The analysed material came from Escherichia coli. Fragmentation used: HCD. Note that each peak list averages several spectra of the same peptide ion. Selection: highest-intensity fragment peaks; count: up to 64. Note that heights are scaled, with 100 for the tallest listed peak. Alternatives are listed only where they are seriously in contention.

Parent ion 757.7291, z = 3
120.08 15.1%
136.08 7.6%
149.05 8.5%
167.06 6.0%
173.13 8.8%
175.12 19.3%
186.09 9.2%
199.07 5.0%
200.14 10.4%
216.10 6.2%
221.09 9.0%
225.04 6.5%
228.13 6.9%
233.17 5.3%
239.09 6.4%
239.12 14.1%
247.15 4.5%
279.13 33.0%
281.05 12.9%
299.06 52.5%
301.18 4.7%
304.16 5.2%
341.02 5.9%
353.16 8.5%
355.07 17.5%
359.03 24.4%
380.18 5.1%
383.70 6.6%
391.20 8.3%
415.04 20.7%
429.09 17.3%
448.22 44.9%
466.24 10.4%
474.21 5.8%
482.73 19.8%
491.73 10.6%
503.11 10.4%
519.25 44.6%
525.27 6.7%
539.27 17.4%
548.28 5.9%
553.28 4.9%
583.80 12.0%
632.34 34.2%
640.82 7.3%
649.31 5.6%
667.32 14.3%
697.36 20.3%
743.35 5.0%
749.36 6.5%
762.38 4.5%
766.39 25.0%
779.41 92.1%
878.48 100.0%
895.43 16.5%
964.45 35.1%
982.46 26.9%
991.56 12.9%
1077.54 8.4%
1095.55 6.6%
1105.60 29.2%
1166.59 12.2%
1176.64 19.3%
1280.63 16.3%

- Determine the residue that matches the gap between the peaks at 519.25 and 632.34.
  Gap: 113.09 | Match: leucine or isoleucine (L/I) | Residue mass: 113.08

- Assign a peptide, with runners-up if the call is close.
  1) THNISNVESIANIVFLAGSER - secure, 99%

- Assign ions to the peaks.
  y1 = 175.12, y2 = 304.16, y3 = 391.20, y4 = 448.22, y5 = 519.25, y6 = 632.34, y7 = 779.41, y8 = 878.48, y9 = 991.56, y10 = 1105.60, y11 = 1176.64, b2 = 239.12, b3 = 353.16, b4 = 466.24, b5 = 553.28, b6 = 667.32, b7 = 766.39, b7^2+ = 383.70, b8 = 895.43, b9 = 982.46, b9^2+ = 491.73, b10 = 1095.55, b10^2+ = 548.28, b11 = 1166.59, b11^2+ = 583.80, b12 = 1280.63, b12^2+ = 640.82, b13^2+ = 697.36, y4-NH3^2+ = 216.10, y7-NH3 = 762.38, b6-H2O = 649.31, b7-NH3 = 749.36, b9-H2O = 964.45, b9-H2O^2+ = 482.73, b10-H2O = 1077.54, b10-H2O^2+ = 539.27, a5 = 525.27, internal AN = 186.09, internal NI-CO = 200.14, internal NI = 228.13, internal VF = 247.15, imm. F = 120.08

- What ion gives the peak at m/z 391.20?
  It is y3 at m/z 391.20: the last 3 residues (SER), charge 1+.

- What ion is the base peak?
  At m/z 878.48: y8, corresponding to the last 8 residues (VFLAGSER), charge 1+.

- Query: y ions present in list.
  y1, y2, y3, y4, y5, y6, y7, y8, y9, y10 and y11.

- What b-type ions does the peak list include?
  b2, b3, b4, b5, b6, b7, b8, b9, b10, b11, b12 and b13.